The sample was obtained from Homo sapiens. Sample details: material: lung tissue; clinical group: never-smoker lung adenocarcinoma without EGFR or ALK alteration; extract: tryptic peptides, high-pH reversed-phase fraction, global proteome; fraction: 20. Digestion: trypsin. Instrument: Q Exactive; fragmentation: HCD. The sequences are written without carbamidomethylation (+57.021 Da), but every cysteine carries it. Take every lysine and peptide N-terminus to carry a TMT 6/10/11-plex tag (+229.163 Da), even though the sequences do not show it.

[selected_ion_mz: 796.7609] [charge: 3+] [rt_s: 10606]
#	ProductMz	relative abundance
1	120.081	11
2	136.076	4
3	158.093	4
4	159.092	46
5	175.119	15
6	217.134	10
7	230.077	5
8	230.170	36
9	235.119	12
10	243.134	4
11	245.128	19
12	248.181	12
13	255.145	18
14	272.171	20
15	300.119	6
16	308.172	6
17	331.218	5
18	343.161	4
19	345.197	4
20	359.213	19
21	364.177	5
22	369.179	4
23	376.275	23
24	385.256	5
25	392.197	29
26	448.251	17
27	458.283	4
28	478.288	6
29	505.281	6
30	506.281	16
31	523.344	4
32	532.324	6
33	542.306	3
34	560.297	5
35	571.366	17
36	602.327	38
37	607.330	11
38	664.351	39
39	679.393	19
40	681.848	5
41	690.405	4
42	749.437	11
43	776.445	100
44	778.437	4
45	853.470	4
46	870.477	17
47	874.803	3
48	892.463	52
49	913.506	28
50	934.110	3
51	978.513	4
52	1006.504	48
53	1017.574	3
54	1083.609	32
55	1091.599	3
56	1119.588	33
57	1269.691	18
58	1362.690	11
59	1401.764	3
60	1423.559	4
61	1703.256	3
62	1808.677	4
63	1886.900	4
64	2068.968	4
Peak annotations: y1 +R (175.119), y2 +P (272.171), y3 +I (385.256), y4 +F (532.324), y5 +F (679.393), y6 +P (776.445), y7 +H (913.506), y9 +GI (1083.609), y9^2 (542.306), y10 +W (1269.691), b1 +E (359.213), b2 +F (506.281), b3 +T (607.330), b4 +G (664.351), b6 +ID (892.463), b7 +N (1006.504), b8 +L (1119.588), b10 +WG (1362.690), y1-NH3 (158.093), y2-NH3 (255.145), y8-NH3^2 (505.281), a1 (331.218), a2 (478.288), a7 (978.513), a8 (1091.599), internal PF-CO (217.134), internal DN (230.077), internal HP (235.119), internal PF (245.128), internal GIH (308.172), internal IDN (343.161), internal PFF (392.197), immonium F (120.081), immonium W (159.092), whole tag (230.170)
Peptide: EFTGIDNLWGIHPFFIPR
Probability correct: 0.99
PTMs: only the fixed ones
Molecular formula: C113[13C]4H167N26[15N]O27
Calculated mass: 2387.2629 Da
Precursor error: -0.9 ppm
Share of listed intensity explained: 76%
Bonds covered: 16 of 17
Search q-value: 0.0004
Precursor neutral mass: 2387.261 Da
Stretches of unproven order: I5-D6